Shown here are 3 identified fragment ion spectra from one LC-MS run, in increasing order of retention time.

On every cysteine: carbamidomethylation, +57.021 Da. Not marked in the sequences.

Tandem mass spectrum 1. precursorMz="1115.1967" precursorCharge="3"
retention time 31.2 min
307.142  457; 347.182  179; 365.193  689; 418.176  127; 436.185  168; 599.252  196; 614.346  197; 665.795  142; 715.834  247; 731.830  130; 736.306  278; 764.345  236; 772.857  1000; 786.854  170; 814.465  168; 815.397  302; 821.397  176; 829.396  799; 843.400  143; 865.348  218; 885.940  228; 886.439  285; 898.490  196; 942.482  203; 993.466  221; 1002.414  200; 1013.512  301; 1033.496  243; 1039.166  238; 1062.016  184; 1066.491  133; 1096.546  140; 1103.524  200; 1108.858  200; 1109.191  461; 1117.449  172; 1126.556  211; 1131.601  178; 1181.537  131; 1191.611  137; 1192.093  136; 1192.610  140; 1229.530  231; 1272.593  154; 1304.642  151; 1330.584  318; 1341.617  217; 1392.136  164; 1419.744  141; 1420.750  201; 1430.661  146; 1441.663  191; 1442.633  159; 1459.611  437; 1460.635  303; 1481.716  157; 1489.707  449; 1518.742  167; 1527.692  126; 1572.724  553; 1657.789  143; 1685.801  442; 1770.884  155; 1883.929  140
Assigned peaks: y_2 at 307.142, b_3-H2O at 347.182, b_3 at 365.193, y_3-H2O at 418.176, y_3 at 436.185, y_4 at 599.252, y_10^2 at 665.795, b_13^2 at 715.834, y_5 at 736.306, b_14-NH3^2 at 764.345, b_14^2 at 772.857, y_12^2 at 786.854, b_15^2 at 829.396, y_13^2 at 843.400, y_6 at 865.348, b_16^2 at 885.940, b_16^2+i at 886.439, b_8 at 898.490, b_17^2 at 942.482, y_25^3 at 993.466, y_7 at 1002.414, b_9 at 1013.512, precursor-H2O^3 at 1108.858, precursor-NH3^3 at 1109.191, y_9 at 1229.530, y_21^2 at 1272.593, y_10 at 1330.584, b_13 at 1430.661, y_11 at 1459.611, y_25^2 at 1489.707, b_26^2 at 1518.742, b_14-NH3 at 1527.692, y_12 at 1572.724, b_15 at 1657.789, y_13 at 1685.801, b_16 at 1770.884, b_17 at 1883.929
Interpretation: LNHPVTHVDQSSDNIIIETLNHEHYECK with an M+1 precursor [highly likely, 90%]
Explained intensity: 69% | Neutral mass: 3342.568 Da (M+1 peak)

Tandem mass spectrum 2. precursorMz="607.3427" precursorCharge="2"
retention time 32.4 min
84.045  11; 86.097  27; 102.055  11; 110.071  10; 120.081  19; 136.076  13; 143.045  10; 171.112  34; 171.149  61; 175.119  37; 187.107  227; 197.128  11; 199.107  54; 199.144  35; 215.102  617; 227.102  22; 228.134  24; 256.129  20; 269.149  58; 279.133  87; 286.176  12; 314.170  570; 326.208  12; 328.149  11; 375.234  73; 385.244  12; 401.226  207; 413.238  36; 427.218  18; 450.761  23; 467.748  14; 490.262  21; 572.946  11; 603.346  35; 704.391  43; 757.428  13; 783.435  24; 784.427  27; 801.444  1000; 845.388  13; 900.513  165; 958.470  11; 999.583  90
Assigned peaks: imm. L/I at 86.097, int(PT-CO) at 171.112, int(VV-CO) at 171.149, y_1 at 175.119, a_2 at 187.107, int(VP) at 197.128, int(PT) at 199.107, int(VV) at 199.144, b_2 at 215.102, a_3 at 286.176, b_3 at 314.170, y_3 at 375.234, a_4 at 385.244, y_7^2 at 401.226, b_4 at 413.238, int(PTLD) at 427.218, y_8^2 at 450.761, y_4 at 490.262, y_5 at 603.346, y_6 at 704.391, y_7-H2O at 783.435, y_7 at 801.444, y_8 at 900.513, y_9 at 999.583
Interpretation: DVVVPTLDTVR [almost certain, 99%]
Explained intensity: 90% | Neutral mass: 1212.671 Da

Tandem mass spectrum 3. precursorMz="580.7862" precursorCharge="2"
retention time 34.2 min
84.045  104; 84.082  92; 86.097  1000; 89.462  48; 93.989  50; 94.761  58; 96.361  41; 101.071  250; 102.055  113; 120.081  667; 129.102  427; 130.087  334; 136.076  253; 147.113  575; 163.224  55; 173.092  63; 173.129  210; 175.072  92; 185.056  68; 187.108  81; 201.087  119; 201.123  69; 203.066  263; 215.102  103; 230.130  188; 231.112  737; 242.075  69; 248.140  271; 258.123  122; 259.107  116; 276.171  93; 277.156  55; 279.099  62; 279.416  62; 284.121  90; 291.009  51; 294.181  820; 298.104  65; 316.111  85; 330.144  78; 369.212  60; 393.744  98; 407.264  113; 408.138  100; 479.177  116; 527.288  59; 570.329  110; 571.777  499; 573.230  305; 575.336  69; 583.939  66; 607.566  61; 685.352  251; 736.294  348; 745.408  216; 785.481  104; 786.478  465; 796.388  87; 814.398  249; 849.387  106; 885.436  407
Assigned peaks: imm. E-H2O at 84.045, imm. K-NH3 at 84.082, imm. L/I at 86.097, a_1 at 101.071, imm. E at 102.055, imm. F at 120.081, y_1-H2O at 129.102, y_1-NH3 at 130.087, imm. Y at 136.076, y_1 at 147.113, int(AE-CO) at 173.092, int(AE) at 201.087, a_2 at 248.140, b_2-H2O at 258.123, b_2-NH3 at 259.107, y_2-H2O at 276.171, y_2-NH3 at 277.156, int(DY) at 279.099, y_2 at 294.181, b_3-NH3 at 330.144, y_3 at 407.264, int(EDY) at 408.138, int(AEDY) at 479.177, y_4 at 570.329, precursor-H2O^2 at 571.777, b_5-H2O at 573.230, y_5 at 685.352, b_6-H2O at 736.294, y_6-H2O at 796.388, y_6 at 814.398, y_7 at 885.436
Interpretation: QFAEDYIFK [almost certain, 99%]
Explained intensity: 68% | Neutral mass: 1159.558 Da

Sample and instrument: The specimen is from Homo sapiens. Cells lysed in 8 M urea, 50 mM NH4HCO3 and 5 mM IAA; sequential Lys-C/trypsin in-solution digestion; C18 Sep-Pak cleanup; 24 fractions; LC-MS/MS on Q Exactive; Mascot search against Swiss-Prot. The sample: run type: fraction series; strain: MHCC97H; material: cells; health: hepatocellular carcinoma; method: Q Exactive, data-dependent LC-MS/MS; fraction: fraction 3. Ions fragmented via HCD.